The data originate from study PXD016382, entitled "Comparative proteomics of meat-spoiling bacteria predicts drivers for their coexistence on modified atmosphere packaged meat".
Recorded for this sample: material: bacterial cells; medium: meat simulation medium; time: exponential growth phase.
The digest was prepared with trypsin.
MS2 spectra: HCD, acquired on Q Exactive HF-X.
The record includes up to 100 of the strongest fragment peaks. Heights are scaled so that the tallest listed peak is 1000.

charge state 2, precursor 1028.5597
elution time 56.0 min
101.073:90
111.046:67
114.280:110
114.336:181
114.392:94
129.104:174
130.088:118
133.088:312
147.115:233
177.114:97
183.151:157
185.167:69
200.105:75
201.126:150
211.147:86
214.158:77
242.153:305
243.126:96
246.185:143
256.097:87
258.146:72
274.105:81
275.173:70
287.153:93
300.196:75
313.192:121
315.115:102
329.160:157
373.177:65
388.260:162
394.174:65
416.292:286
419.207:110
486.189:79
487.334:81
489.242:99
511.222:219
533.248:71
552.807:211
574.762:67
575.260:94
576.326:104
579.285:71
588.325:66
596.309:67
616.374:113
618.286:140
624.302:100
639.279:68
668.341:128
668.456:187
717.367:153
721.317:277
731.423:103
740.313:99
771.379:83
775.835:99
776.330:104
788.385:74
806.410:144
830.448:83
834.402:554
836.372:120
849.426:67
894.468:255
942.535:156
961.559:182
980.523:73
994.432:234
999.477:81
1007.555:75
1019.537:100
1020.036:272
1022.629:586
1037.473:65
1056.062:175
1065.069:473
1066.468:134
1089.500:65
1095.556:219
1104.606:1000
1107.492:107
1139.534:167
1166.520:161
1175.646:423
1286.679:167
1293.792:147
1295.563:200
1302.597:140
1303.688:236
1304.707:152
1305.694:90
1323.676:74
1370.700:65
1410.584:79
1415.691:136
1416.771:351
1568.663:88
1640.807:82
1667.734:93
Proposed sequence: GDRPLEGALADFQNGVGLVK - 99%
Mods: none
Monoisotopic mass: 2055.0749 Da
Mass error: +14.6 ppm
Matched intensity: 17%
Bond coverage: 11 of 19
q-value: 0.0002
Precursor neutral mass: 2055.105 Da
Ion assignments: 101.073 imm Q, 129.104 y_1-H2O, 130.088 y_1-NH3, 147.115 y_1, 246.185 y_2, 329.160 b_3, 416.292 y_4, 668.341 b_6, 771.379 b_15++, 849.426 b_17++, 942.535 y_18++, 961.559 y_9, 980.523 b_10, 1020.036 prec-NH3++, 1095.556 b_11, 1370.700 b_13, 1640.807 b_16